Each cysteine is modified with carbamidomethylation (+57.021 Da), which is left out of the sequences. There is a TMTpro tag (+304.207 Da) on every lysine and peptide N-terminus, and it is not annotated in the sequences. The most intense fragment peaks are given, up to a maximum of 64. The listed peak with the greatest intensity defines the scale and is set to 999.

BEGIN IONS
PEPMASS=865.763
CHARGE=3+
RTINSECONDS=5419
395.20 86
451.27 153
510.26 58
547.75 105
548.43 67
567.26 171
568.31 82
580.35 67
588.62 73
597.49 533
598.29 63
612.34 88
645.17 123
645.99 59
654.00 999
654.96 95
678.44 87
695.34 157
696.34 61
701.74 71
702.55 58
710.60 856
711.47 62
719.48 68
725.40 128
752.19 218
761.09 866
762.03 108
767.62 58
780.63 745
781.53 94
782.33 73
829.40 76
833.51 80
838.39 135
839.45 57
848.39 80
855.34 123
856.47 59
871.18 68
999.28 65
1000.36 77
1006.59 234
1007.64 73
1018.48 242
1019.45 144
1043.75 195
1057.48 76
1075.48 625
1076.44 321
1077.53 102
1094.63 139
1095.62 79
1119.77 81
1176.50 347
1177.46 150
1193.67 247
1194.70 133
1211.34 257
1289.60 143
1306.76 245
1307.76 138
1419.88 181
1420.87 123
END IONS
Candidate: FLLDGDEVIITGYCQGDGYR
Match confidence: 99%
Theoretical neutral mass: 2594.2647 Da
Bond coverage: 13 of 19
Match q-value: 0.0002
Protein match: Fumarylacetoacetase (FAH, P16930)
Taxon: Homo sapiens
Observed mass: 2594.267 Da
Labelled peaks: y3 = 395.20; y4 = 510.26; y5 = 567.26; y5 13C = 568.31; b8++ = 597.49; y11++ = 645.17; b9++ = 654.00; b3 = 678.44; y6 = 695.34; y6 13C = 696.34; b10++ = 710.60; b11-H2O++ = 752.19; b11++ = 761.09; b12-H2O++ = 780.63; y7-NH3 = 838.39; y7-NH3 13C = 839.45; y7 = 855.34; y7 13C = 856.47; b13++ = 871.18; y8-H2O = 1000.36; y8 = 1018.48; y8 13C = 1019.45; b16++ = 1043.75; y9-H2O = 1057.48; y9 = 1075.48; y9 13C = 1076.44; b7 = 1094.63; b7 13C = 1095.62; y10 = 1176.50; y10 13C = 1177.46; b8 = 1193.67; b8 13C = 1194.70; b19++ = 1211.34; y11 = 1289.60; b9 = 1306.76; b9 13C = 1307.76; b10 = 1419.88; b10 13C = 1420.87

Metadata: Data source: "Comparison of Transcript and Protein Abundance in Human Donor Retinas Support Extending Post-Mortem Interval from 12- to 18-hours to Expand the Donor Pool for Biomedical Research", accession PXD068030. Organism(s): Homo sapiens. The sample: material: retina (macular punch inferior to fovea); mixed in multiplex: post-mortem interval 12 h and 18 h, 7 donors; fraction: high pH fraction 24% acetonitrile. The digest was prepared with trypsin. Acquisition details: instrument Orbitrap Eclipse, fragmentation CID. Fragments were measured at unit resolution, so match them within 0.5 m/z.